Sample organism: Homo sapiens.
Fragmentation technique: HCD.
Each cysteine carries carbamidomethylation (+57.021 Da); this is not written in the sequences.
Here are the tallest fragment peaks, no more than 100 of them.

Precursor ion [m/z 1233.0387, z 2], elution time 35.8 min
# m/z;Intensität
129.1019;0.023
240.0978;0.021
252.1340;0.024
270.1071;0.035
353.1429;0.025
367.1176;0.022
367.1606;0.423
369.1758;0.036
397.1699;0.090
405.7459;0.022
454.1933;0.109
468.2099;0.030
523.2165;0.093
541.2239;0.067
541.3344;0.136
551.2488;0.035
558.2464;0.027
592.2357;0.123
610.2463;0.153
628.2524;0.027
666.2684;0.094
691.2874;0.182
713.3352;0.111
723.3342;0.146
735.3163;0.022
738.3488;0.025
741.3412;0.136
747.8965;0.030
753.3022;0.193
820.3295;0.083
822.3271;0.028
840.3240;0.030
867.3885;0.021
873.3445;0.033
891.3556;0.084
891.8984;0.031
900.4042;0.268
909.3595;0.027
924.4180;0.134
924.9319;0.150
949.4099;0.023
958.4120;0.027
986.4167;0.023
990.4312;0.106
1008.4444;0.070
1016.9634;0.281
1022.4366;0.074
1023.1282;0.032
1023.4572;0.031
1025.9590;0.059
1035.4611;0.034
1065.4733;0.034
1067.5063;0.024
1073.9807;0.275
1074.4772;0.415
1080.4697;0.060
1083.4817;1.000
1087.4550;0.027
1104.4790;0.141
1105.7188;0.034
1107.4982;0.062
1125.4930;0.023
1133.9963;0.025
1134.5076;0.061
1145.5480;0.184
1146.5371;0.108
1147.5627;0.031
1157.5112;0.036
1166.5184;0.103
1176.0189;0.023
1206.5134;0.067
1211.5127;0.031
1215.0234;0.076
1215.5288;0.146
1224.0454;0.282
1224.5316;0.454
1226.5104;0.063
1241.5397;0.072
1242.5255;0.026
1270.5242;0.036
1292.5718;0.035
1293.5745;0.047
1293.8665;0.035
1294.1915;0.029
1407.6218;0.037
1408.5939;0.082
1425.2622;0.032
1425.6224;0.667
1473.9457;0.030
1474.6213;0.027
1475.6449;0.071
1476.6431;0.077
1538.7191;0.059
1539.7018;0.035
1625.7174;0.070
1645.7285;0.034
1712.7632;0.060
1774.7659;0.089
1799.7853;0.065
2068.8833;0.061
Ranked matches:
- (pyro)-QSTPPGDSSSLPSHNGLEKEDGQD: 99%
Error: +0.1 ppm | Intensity explained: 66% | Bonds covered: 17 of 23 | Protein: Beta-taxilin (TXLNB, Q8N3L3) | Protein positions: 14-37 | Species: Homo sapiens | Precursor neutral mass: 2464.063 Da | Order not shown by the fragments: Q1-S2, P12-S13, G16-L17, K19-D21, G22-Q23
Fragment assignments:
| m/z | ion |
|---|---|
| 252.1340 | int. PPG |
| 270.1071 | int. PGD |
| 367.1606 | int. PPGD |
| 369.1758 | a4 |
| 397.1699 | b4 |
| 454.1933 | int. PPGDS |
| 541.2239 | int. PPGDSS |
| 551.2488 | b6 |
| 666.2684 | b7 |
| 691.2874 | y6 |
| 753.3022 | b8 |
| 820.3295 | y7 |
| 822.3271 | b9-H2O |
| 840.3240 | b9 |
| 891.8984 | y17-NH3^2 |
| 900.4042 | y17^2 |
| 909.3595 | b10-H2O |
| 949.4099 | y18-NH3^2 |
| 986.4167 | y19^2 |
| 990.4312 | y9 |
| 1022.4366 | b11-H2O |
| 1025.9590 | y20-H2O^2 |
| 1065.4733 | b21-NH3^2 |
| 1073.9807 | b21^2 |
| 1074.4772 | y21-H2O^2 |
| 1083.4817 | y21^2 |
| 1087.4550 | y10-NH3 |
| 1104.4790 | y10 |
| 1125.4930 | y22-NH3^2 |
| 1133.9963 | y22^2 |
| 1134.5076 | y22^2 isotope |
| 1157.5112 | b23-H2O^2 |
| 1166.5184 | b23^2 |
| 1206.5134 | b13-H2O |
| 1224.0454 | parent-H2O^2 |
| 1224.5316 | b13 |
| 1241.5397 | y11 |
| 1407.6218 | y13-H2O |
| 1408.5939 | y13-NH3 |
| 1425.6224 | y13 |
| 1475.6449 | b15 |
| 1476.6431 | b15 isotope |
| 1538.7191 | y14 |
| 1625.7174 | y15 |
| 1645.7285 | b17 |
| 1712.7632 | y16 |
| 1774.7659 | b18 |
| 1799.7853 | y17 |
| 2068.8833 | y20 |